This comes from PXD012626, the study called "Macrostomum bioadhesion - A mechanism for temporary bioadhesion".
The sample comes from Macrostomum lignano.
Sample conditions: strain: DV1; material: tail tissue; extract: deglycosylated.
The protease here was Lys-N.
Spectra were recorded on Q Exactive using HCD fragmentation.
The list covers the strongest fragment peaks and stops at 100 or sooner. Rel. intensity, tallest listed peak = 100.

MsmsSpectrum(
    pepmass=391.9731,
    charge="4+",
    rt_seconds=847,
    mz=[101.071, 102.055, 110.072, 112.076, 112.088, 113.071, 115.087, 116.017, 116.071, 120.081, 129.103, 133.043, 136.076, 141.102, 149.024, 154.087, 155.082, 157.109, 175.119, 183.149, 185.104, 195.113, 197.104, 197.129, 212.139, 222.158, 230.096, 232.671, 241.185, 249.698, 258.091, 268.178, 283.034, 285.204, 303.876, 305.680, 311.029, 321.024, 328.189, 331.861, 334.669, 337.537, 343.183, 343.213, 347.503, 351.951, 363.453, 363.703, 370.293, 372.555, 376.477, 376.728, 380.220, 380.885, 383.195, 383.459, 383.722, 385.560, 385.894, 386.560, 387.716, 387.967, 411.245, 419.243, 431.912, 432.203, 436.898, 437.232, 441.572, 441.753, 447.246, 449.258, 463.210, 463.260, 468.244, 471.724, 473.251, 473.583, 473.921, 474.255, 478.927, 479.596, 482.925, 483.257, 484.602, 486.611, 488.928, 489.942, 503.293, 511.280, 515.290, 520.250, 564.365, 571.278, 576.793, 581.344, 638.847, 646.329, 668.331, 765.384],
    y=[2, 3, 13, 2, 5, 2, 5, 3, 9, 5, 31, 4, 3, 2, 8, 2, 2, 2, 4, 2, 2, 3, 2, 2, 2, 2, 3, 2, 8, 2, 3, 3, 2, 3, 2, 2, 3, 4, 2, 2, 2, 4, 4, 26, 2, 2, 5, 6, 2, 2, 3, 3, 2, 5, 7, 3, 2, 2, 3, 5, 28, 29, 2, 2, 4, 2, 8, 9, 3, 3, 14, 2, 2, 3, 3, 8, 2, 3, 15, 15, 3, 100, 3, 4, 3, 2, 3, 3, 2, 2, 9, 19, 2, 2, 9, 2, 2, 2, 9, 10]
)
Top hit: KKRLPC(+57.02)PPRRC(+57.02)P (prob. 50%); or KKRIPC(+57.02)PPRRC(+57.02)P (prob. 50%)
The sequence fits with Ile and with Leu.
Explained peaks, taking the likeliest candidate: y1 +P at 116.071, y3 +RC(+57.02) at 432.203, y5++ +PR at 343.183, y7++ +C(+57.02)P at 471.724, y8++ +P at 520.250, y9++ +L at 576.793, y10+++ +R at 436.898, y11+++ +K at 479.596, b2++ +KK at 129.103, y2-H2O at 258.091, y4-NH3 at 571.278, y5-NH3 at 668.331, y5-NH3++ at 334.669, y6-NH3 at 765.384, y6-NH3++ at 383.195, y7-NH3++ at 463.210, y10-NH3++ at 646.329, b6-NH3++ at 383.722, prec-NH3++++ at 387.716, int PP at 195.113, int KR at 285.204, immonium R-NH3 at 112.088, immonium C(cam) at 133.043, prec-NH3++++ isotope at 387.967, y10+++ isotope at 437.232